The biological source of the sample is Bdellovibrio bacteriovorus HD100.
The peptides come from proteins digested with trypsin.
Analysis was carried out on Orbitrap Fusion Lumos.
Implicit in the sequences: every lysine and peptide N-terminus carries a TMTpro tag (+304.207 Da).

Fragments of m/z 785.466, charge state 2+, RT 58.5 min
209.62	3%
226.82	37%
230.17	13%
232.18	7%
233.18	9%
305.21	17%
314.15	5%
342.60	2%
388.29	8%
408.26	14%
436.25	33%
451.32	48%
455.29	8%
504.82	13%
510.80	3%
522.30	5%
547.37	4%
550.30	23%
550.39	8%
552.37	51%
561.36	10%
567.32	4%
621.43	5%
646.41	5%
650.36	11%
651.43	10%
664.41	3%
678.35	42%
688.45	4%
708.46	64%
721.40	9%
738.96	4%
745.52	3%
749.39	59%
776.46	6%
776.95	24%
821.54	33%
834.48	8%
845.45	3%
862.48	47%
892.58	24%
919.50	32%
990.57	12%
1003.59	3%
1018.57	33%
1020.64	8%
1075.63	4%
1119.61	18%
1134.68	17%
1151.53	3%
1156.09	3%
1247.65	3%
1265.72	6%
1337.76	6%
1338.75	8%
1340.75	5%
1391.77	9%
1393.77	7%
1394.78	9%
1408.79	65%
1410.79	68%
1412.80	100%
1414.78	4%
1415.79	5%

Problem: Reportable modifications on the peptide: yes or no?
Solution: No, nothing to report.

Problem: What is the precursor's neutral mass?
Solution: The calculation (m/z − 1.00728) × 2 returns 1568.917 Da.

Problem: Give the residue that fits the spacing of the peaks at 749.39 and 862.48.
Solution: The interval measures 113.09 and matches leucine or isoleucine (L/I), residue mass 113.08.

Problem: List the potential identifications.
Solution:
  MNQALGVTK, probability 0.99

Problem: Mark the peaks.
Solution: 305.21 = whole tag, 314.15 = int(NQA), 408.26 = a1, 436.25 = b1, 451.32 = y1, 522.30 = a2, 550.30 = b2, 552.37 = y2, 650.36 = a3, 651.43 = y3, 678.35 = b3, 708.46 = y4, 721.40 = a4, 749.39 = b4, 776.46 = precursor-H2O++, 776.95 = precursor-NH3++, 821.54 = y5, 834.48 = a5, 845.45 = b5-NH3, 862.48 = b5, 892.58 = y6, 919.50 = b6, 990.57 = a7, 1018.57 = b7, 1020.64 = y7, 1119.61 = b8, 1134.68 = y8

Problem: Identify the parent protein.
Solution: Cell division protein ZapA (Bd1185, Q6MNQ5), residues 39 to 47.

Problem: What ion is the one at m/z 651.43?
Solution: Ion: y3. m/z: 651.43. Corresponds to the last 3 residues (VTK), charge 1+.